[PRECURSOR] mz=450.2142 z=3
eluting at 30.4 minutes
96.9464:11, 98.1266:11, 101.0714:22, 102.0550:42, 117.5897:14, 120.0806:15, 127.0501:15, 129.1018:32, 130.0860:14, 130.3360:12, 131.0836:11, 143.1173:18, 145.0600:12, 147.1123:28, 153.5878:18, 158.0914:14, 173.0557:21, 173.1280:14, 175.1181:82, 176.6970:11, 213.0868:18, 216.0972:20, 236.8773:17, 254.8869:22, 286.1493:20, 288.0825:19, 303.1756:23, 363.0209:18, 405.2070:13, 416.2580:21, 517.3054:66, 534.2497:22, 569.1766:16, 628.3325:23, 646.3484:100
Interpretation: DGDSQTVETLQR
Assignment confidence: 99%
Molecular formula: C53H89N17O24 | Monoisotopic mass: 1347.6266 Da | Precursor error: -4.3 ppm | Cleavages seen: 7 of 11 | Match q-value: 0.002 | Source protein: Outer membrane lipoprotein BamD-like domain-containing protein (NITMOv2_2231, A0A0K2GDF4) | Location: 162-173 | Protein's organism: Nitrospira moscoviensis | Neutral mass: 1347.621 Da | Order not shown by the fragments: D1-G2, S4-V7
Assigned peaks:
y5	646.3484
y1	175.1181
y4	517.3054
imm. E	102.0550
y5-H2O	628.3325
y2	303.1756
imm. Q	101.0714
b2	173.0557
y3	416.2580
internal SQ	216.0972
y2-NH3	286.1493
b3	288.0825
y1-NH3	158.0914
a2	145.0600

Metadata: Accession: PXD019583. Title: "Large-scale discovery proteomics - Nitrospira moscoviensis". organism=Nitrospira moscoviensis. Sample details: run type: fraction series; strain: M-1; genome: NZ_CP011801.1; material: cells; medium: NOB mineral salts medium with nitrite; setting: membrane bioreactor, steady state; extract: soluble protein fraction, high pH reversed-phase fractionated; fraction: high pH fraction 1. Peptides were produced with trypsin as the protease. Data were collected on Q Exactive.